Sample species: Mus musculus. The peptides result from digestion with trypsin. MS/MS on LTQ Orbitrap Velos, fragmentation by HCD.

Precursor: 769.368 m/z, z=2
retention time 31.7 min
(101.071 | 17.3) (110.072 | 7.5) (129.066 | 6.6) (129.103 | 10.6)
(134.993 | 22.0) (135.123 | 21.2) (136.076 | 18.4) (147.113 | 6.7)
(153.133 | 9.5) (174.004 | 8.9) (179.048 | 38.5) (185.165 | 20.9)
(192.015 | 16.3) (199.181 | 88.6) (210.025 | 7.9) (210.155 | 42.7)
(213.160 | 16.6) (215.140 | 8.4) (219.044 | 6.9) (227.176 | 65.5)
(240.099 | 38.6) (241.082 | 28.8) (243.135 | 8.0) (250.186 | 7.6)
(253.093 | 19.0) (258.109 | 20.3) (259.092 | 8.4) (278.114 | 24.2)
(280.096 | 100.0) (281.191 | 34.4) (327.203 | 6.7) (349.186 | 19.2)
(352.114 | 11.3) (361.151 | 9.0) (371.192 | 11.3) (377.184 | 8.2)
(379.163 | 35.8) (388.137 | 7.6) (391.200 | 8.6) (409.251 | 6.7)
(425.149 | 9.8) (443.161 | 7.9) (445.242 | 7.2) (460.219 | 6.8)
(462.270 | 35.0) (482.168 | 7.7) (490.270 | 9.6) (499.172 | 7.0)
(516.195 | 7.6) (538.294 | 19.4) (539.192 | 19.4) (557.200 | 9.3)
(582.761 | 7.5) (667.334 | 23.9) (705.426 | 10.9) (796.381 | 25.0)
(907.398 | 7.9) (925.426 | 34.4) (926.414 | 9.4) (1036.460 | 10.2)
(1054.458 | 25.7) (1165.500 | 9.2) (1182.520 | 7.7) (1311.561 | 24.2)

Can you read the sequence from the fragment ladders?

Precursor m/z = 769.368, charge = 2+, neutral mass = 1536.721 Da.

y series, reading in from the C-terminus, initial value water plus a proton (19.018):
y1 153.133: +134.115 = K(+6.02)
y2 210.155: +57.022 = G
y3 281.191: +71.036 = A
y4 409.251: +128.060 = Q
y5 538.294: +129.043 = E
y6 667.334: +129.040 = E
y7 796.381: +129.047 = E
y8 925.426: +129.045 = E
y9 1054.458: +129.032 = E
y10 1182.520: +128.062 = Q
y11 1311.561: +129.041 = E
Between the last y ion and the whole peptide (MH+): 226.17 = a gap consistent with L/I + L/I

Result: [gap 226.17]EQEEEEEQAGK[Label:13C(6)], incomplete where a mass is shown.

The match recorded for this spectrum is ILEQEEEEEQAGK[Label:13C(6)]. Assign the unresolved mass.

- IL: calculated 226.168, observed 226.17
Its calculated mass is 1536.725 Da, and the precursor gives 1536.721.

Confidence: confident
Fragment assignments:
101.071,imm(Q)
135.123,y1-H2O
153.133,y1
199.181,a2
210.155,y2
227.176,b2
281.191,y3
371.192,LEQ internal
388.137,EEE internal
409.251,y4
516.195,EQEE internal
538.294,y5
582.761,y10-H2O++
667.334,y6
796.381,y7
907.398,y8-H2O
925.426,y8
1036.460,y9-H2O
1054.458,y9
1165.500,y10-NH3
1182.520,y10
1311.561,y11